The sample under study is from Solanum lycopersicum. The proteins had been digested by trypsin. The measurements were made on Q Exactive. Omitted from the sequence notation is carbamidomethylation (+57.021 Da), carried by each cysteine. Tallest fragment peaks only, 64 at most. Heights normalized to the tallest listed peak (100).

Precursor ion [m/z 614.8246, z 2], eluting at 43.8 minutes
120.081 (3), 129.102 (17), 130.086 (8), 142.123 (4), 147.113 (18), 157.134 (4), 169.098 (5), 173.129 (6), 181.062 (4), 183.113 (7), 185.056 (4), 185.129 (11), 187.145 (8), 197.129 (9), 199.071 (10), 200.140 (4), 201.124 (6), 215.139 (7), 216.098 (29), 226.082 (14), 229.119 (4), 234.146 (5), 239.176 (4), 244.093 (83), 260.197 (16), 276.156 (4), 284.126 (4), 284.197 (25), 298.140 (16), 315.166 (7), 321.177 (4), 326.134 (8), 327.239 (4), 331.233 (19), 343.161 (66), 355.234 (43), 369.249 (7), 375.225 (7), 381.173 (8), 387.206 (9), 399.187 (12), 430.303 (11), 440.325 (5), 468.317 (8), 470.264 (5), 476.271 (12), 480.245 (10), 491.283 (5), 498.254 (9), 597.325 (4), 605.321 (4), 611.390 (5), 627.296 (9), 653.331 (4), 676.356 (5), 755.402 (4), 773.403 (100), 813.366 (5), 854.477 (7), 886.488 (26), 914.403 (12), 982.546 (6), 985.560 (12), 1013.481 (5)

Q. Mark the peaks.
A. 147.113 (y1), 276.156 (y2), 375.225 (y3), 476.271 (y4), 676.356 (y6), 773.403 (y7), 387.206 (y7^2), 886.488 (y8), 985.560 (y9), 244.093 (b2), 343.161 (b3), 129.102 (y1-H2O), 130.086 (y1-NH3), 226.082 (b2-H2O), 326.134 (b3-NH3), 216.098 (a2), 315.166 (a3), 169.098 (int(PA)), 173.129 (int(TV-CO)), 183.113 (int(TV-H2O)), 201.124 (int(TV)), 229.119 (int(EV)), 298.140 (int(PAE)), 399.187 (int(PAET)), 498.254 (int(PAETV)), 627.296 (int(PAETVE))

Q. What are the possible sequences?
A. NEVIPAETVEK, probability 99%